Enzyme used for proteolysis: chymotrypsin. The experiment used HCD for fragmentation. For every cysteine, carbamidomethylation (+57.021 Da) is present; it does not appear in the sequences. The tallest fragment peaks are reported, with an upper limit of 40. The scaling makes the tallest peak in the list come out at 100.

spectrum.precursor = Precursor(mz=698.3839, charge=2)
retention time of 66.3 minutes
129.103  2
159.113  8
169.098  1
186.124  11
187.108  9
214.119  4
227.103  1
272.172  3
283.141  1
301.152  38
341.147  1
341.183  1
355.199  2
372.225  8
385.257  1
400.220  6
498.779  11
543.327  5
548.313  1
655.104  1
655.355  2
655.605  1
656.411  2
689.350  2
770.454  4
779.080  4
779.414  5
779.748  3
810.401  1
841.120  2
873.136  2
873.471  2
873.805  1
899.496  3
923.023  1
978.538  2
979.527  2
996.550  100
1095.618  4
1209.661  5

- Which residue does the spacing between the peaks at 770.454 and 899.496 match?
  Here the gap is 129.042, a match for glutamate (E) with its residue mass of 129.043.

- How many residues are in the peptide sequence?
  It has 13 residues.

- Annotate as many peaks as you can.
  272.172 y2 +PR
385.257 y3 +L
543.327 y5 +GT
656.411 y6 +L
770.454 y7 +N
899.496 y8 +E
996.550 y9 +P
498.779 y9++
1095.618 y10 +V
548.313 y10++
1209.661 y11 +N
187.108 b2 +SV
301.152 b3 +N
400.220 b4 +V
978.538 y9-H2O
979.527 y9-NH3
169.098 b2-H2O
283.141 b3-H2O
159.113 a2
372.225 a4
186.124 int. VN-CO
214.119 int. VN
227.103 int. PE
341.147 int. PEN

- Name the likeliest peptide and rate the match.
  {"SVNVPENLGTLPR": "confident"}

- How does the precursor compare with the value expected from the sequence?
  Using the theoretical m/z of 698.3832, one obtains an error of +1.1 ppm.

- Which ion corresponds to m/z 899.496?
  That peak, m/z 899.496, is y8: the last 8 residues (ENLGTLPR), charge 1+.

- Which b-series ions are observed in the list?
  b2, b3 and b4.

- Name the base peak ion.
  That peak, m/z 996.550, is y9: the last 9 residues (PENLGTLPR), charge 1+.